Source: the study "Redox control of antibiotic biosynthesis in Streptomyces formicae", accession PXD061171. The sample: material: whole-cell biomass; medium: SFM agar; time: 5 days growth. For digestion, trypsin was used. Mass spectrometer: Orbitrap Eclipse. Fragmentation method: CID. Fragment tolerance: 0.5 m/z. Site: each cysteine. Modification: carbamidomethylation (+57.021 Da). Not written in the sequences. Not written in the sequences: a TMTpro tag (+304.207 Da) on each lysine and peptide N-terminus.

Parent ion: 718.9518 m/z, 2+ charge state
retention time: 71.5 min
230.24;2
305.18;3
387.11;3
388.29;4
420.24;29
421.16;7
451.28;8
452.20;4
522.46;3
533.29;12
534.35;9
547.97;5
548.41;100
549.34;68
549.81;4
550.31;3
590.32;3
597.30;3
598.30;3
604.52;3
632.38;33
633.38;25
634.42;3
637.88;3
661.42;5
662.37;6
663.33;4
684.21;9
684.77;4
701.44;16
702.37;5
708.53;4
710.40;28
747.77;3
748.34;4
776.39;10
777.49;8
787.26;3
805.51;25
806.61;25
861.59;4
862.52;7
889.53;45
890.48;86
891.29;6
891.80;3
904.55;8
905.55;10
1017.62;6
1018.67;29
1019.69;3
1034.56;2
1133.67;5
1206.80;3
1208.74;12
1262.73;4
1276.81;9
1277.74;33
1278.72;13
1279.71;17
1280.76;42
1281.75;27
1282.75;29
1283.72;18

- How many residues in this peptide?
  8 residues long.

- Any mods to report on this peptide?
  The answer is no.

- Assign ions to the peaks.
  y2 548.41
b6 889.53
b3 632.38
b1 420.24
y5 805.51
b4-H2O or y4-NH3 701.44
b2 533.29
b5 776.39
y6 904.55
y1 451.28
b1 M+1 421.16
y7 1017.62
y3 661.42
a6 861.59
a3 604.52

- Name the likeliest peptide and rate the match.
  DLVSGLPK
Confidence in the match: 99%
Other contenders: n/a

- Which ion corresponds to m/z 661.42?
  Peak at m/z 661.42, assigned y3: the last 3 residues (LPK), charge 1+.

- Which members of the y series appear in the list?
  y1, y2, y3, y5, y6 and y7.